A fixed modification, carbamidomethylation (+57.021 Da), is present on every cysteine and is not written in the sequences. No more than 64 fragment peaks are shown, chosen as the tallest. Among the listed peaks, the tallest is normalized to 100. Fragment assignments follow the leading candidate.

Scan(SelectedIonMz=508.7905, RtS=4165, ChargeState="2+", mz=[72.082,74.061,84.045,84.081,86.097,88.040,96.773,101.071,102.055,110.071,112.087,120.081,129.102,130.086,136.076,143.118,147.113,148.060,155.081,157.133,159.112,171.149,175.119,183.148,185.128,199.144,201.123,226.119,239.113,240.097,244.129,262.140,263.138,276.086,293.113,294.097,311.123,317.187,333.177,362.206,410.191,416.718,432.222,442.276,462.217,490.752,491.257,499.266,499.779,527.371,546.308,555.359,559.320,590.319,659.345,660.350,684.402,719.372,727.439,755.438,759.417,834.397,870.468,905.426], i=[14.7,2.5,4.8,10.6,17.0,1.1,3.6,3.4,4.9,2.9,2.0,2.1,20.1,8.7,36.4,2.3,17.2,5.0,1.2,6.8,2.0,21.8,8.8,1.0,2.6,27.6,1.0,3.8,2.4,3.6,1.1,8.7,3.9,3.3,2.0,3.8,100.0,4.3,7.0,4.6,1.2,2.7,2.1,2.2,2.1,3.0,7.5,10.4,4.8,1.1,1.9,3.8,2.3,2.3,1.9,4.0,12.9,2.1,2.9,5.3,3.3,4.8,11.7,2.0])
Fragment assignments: y1 +K at 147.113 | y2 +D at 262.140 | y3 +A at 333.177 | y4 +E at 462.217 | b4 at 442.276 | b5 +L at 555.359 | b6 +E at 684.402 | b7 +A at 755.438 | b8 +D at 870.468 | y1-H2O at 129.102 | y1-NH3 at 130.086 | y2-H2O at 244.129 | parent-H2O++ at 499.779 | imm. T at 74.061 | imm. E-H2O at 84.045 | imm. K-NH3 at 84.081 | imm. L/I at 86.097 | imm. D at 88.040 | imm. E at 102.055 | imm. R-NH3 at 112.087
Proposed sequence: RLTALEADK
Estimated probability: 98%
Modifications: none; Chemical formula: C43H77N13O15; Monoisotopic mass: 1015.5662 Da; Precursor error: +0.2 ppm; Matched intensity: 31%; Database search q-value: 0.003; Observed mass: 1015.566 Da; Residues whose order the peaks leave open: R1-A4
Likely interfering peptide: LADEVTAGSR, 2+, precursor 509.76. Ions: y1 at 175.119 | b2 at 185.128 | y5 at 491.257 | y7 at 719.372 | y8 at 834.397 | y9 at 905.426

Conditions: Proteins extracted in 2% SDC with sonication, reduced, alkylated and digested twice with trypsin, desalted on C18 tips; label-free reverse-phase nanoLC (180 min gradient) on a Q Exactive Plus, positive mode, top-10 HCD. Digestion protease: trypsin. Method used for fragmentation: HCD.